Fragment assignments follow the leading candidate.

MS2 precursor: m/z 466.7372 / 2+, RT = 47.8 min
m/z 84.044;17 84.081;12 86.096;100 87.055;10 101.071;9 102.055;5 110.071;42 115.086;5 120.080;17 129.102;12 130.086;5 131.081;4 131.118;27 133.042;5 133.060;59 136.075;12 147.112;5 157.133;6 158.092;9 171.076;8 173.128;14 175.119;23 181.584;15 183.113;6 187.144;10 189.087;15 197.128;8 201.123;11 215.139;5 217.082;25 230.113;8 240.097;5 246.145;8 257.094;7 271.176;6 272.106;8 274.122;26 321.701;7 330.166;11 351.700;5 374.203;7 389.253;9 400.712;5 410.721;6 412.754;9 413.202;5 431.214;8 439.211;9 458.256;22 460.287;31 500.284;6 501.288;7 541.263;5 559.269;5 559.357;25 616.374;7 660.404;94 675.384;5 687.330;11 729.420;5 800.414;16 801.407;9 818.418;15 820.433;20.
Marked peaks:
86.10  imm. L/I
133.06  y1
217.08  b2
84.04  imm. E-18
800.41  b7
189.09  a2
687.33  b6
330.17  b3
87.06  imm. N
101.07  imm. Q
431.21  b4
246.15  y2
374.20  y3
413.20  b4-18
102.06  imm. E
559.27  b5
541.26  b5-18
Proposed peptide: SELTQQLN (prob. 99%)
Modified residues: none | Error: -1.3 ppm | Bond coverage: 6 of 7 | Protein match: Apolipoprotein A-IV (APOA4, P06727) | Position in protein: 52-59 | Protein's organism: Homo sapiens | Measured neutral mass: 931.460 Da | Order not shown by the fragments: S1-E2

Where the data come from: Species of origin: Homo sapiens. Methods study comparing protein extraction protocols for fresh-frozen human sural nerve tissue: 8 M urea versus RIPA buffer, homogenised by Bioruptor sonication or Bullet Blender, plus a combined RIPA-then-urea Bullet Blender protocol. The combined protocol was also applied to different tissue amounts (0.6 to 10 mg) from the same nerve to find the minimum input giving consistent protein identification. Sample details: material: sural nerve tissue, fresh frozen; extract: RIPA buffer, Bullet Blender. Digest: trypsin. Instrument: Orbitrap Eclipse; fragmentation: HCD.